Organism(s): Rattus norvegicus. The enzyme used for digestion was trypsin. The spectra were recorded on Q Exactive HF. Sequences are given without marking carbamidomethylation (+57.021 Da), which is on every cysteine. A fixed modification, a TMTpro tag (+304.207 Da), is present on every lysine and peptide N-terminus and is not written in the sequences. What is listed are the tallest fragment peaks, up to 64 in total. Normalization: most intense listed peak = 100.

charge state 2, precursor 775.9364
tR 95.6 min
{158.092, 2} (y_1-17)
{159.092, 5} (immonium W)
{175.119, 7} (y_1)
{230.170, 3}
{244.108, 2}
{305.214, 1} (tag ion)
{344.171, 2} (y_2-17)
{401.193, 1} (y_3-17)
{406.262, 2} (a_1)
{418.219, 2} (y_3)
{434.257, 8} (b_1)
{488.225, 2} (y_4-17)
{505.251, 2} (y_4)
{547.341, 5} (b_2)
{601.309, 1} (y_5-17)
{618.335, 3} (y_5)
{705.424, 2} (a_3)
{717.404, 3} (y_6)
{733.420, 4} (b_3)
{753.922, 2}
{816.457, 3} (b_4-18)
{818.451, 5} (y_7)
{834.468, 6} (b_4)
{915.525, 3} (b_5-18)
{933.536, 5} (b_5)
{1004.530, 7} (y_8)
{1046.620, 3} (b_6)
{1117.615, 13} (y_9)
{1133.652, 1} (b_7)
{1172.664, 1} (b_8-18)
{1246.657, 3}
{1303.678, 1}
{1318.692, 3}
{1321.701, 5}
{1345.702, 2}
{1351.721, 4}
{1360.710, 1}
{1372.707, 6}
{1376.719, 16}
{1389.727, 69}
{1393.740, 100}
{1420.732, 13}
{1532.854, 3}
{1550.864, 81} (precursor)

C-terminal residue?
Arginine [R].

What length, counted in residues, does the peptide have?
10 residues long.

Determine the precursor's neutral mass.
Taking the proton mass 1.00728 off the m/z and then multiplying by 2 gives 1549.858 Da.

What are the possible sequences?
ELWTVLSGWR [secure, 99%]